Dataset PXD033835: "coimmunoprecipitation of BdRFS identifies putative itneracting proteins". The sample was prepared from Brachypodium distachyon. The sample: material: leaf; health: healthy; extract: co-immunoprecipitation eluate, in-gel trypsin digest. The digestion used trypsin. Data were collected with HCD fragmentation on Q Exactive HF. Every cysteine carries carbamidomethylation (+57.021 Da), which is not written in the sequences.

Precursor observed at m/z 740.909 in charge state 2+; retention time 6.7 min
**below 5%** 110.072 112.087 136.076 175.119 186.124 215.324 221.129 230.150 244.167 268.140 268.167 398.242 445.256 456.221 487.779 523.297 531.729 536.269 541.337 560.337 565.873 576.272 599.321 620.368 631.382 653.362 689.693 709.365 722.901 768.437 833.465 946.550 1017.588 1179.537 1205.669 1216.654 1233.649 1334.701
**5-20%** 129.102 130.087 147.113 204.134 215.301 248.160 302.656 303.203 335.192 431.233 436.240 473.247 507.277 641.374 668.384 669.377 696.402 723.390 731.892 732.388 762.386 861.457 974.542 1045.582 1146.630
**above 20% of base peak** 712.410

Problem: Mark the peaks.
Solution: 147.113 -> y1 +K, 248.160 -> y2 +T, 335.192 -> y3 +S, 436.240 -> y4 +T, 507.277 -> y5 +A, 620.368 -> y6 +I, 599.321 -> b5, 762.386 -> b6 +Y, 861.457 -> b7 +V, 431.233 -> b7^2, 974.542 -> b8 +I, 487.779 -> b8^2, 1045.582 -> b9 +A, 523.297 -> b9^2, 1146.630 -> b10 +T, 1233.649 -> b11 +S, 1334.701 -> b12 +T, 129.102 -> y1-18, 130.087 -> y1-17, 230.150 -> y2-18, 1216.654 -> b11-17, 833.465 -> a7, 946.550 -> a8, 1017.588 -> a9, 1205.669 -> a11, 731.892 -> precursor-18^2, 732.388 -> precursor-17^2, 112.087 -> immonium R-17, 136.076 -> immonium Y

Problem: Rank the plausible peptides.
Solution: RVNQTYVIATSTK
Conf.: 99%
Probably mixed in: M[+15.9949]SGGDHIHAGTVVGK/2 at m/z 741.36, with 204.134 -> y2, 303.203 -> y3, 560.337 -> y6, 631.382 -> y7, 768.437 -> y8